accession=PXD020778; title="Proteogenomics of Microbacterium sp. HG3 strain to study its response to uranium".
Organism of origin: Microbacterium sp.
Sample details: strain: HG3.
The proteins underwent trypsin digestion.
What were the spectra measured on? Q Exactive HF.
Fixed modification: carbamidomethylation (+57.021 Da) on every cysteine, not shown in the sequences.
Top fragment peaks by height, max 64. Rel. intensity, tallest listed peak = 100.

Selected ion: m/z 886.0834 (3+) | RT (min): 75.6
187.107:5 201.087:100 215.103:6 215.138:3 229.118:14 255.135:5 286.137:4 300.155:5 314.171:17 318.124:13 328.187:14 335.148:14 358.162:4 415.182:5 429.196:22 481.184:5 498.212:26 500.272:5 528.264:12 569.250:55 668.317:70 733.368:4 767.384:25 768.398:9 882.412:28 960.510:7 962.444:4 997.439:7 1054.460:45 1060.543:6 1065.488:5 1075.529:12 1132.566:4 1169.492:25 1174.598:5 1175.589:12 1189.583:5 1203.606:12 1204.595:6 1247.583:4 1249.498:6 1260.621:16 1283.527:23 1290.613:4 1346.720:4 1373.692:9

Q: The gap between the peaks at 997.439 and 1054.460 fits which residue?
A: The step is 57.021; glycine (G) has residue mass 57.021 and matches it.

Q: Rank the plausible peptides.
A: AELDVIYRDGAGLNDGDDVVAYCR
Estimated confidence: secure, 99%

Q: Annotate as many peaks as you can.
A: 335.15 (y2), 498.21 (y3), 569.25 (y4), 668.32 (y5), 767.38 (y6), 882.41 (y7), 997.44 (y8), 1054.46 (y9), 1169.49 (y10), 1283.53 (y11), 201.09 (b2), 314.17 (b3), 429.20 (b4), 528.26 (b5), 960.51 (b8), 1075.53 (b9), 1132.57 (b10), 1203.61 (b11), 1260.62 (b12), 1373.69 (b13), 318.12 (y2-NH3), 481.18 (y3-NH3), 500.27 (a5), 187.11 (DV-CO internal), 215.10 (DV internal), 229.12 (LD internal), 328.19 (LDV internal), 358.16 (ELD internal)

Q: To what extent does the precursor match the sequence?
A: Expected m/z 886.0818; deviation +1.8 ppm.

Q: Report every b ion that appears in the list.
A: b2, b3, b4, b5, b8, b9, b10, b11, b12 and b13.